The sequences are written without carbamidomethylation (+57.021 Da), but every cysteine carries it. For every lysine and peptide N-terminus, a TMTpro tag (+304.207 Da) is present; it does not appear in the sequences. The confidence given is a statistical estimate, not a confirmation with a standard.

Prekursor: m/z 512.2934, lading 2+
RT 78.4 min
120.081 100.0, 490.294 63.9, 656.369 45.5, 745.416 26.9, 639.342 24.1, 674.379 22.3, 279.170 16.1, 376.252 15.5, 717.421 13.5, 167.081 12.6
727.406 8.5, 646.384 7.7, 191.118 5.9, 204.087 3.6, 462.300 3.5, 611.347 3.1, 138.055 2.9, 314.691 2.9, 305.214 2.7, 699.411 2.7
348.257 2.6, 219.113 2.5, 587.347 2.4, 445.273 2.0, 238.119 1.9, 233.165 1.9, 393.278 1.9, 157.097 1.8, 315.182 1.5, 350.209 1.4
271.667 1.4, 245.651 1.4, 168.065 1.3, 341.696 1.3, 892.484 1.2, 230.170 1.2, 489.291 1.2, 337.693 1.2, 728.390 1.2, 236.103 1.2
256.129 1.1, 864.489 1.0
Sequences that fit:
  ANPSAFL (0.99)
PTMs: only the fixed ones | Elemental formula: C41[13C]7H75N9[15N]2O13 | Calculated monoisotopic mass: 1022.5721 Da | Matched intensity: 83% | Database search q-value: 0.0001 | Stretches of unproven order: none
Explained peaks:
imm. F 120.081
b2 490.294
b4-H2O 656.369
b5 745.416
b4 674.379
y2 279.170
b1 376.252
a5 717.421
b5-H2O 727.406
a4 646.384
int AF-CO 191.118
a2 462.300
whole tag 305.214
a1 348.257
int AF 219.113
b3 587.347
int PSA-H2O 238.119
y3 350.209
b6 892.484
b5-NH3 728.390
int PSA 256.129
a6 864.489

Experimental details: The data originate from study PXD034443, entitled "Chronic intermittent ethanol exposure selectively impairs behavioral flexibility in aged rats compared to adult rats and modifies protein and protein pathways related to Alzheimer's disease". The specimen is from Rattus norvegicus. Experimental condition: material: hippocampus; time: aged (70 weeks old at start); tmt mix: ethanol gavage and water gavage rats; fraction: 3. Protein cleavage by trypsin. Instrument: Q Exactive HF.